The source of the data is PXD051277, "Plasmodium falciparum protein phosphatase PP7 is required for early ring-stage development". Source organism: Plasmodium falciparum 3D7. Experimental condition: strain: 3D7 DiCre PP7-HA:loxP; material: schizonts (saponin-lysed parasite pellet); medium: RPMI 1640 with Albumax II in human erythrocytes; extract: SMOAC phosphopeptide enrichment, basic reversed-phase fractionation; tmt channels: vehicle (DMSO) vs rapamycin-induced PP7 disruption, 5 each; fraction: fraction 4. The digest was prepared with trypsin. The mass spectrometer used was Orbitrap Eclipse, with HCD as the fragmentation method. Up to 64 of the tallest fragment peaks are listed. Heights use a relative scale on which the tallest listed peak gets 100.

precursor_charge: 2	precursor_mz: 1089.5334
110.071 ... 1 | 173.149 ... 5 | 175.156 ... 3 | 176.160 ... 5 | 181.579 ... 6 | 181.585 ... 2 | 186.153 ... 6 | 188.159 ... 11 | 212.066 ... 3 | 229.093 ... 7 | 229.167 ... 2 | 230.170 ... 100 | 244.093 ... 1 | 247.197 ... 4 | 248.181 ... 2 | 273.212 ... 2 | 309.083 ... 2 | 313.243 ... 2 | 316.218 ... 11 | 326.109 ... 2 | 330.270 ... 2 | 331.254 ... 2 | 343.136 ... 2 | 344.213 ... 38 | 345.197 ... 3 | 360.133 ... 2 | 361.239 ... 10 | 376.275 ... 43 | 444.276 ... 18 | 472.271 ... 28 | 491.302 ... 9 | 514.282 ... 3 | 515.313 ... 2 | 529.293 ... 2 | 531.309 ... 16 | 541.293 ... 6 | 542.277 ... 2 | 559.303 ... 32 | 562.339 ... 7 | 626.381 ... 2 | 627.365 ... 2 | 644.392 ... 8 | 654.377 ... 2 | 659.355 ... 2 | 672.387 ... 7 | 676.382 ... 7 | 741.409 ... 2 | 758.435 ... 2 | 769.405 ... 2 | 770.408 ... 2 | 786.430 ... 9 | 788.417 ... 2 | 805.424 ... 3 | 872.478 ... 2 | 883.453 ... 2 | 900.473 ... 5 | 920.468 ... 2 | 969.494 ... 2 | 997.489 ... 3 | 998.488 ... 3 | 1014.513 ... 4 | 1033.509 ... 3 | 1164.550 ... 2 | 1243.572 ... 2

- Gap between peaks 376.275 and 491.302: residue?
  A residue mass of 115.027, that of aspartate (D), matches the observed gap of 115.027.

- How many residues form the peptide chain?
  It contains 15 residues.

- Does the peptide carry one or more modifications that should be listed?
  Yes, it carries a TMT 6/10/11-plex tag on the N-terminus and a TMT 6/10/11-plex tag on K15.

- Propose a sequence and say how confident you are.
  {"[TMT6plex]-NQSINNNMNNENADK[TMT6plex]": "very strong"}

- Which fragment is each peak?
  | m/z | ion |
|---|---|
| 229.093 | internal NN |
| 230.170 | tag ion |
| 244.093 | internal NE |
| 316.218 | a1 |
| 343.136 | internal NNN |
| 344.213 | b1 |
| 360.133 | internal NNM |
| 376.275 | y1 |
| 444.276 | a2 |
| 472.271 | b2 |
| 491.302 | y2 |
| 531.309 | a3 |
| 541.293 | b3-H2O |
| 542.277 | b3-NH3 |
| 559.303 | b3 |
| 562.339 | y3 |
| 644.392 | a4 |
| 654.377 | b4-H2O |
| 659.355 | y4-NH3 |
| 672.387 | b4 |
| 676.382 | y4 |
| 758.435 | a5 |
| 769.405 | b5-NH3 |
| 786.430 | b5 |
| 805.424 | y5 |
| 872.478 | a6 |
| 883.453 | b6-NH3 |
| 900.473 | b6 |
| 997.489 | b7-NH3 |
| 998.488 | b7-NH3 13C |
| 1014.513 | b7 |
| 1033.509 | y7 |
| 1164.550 | y8 |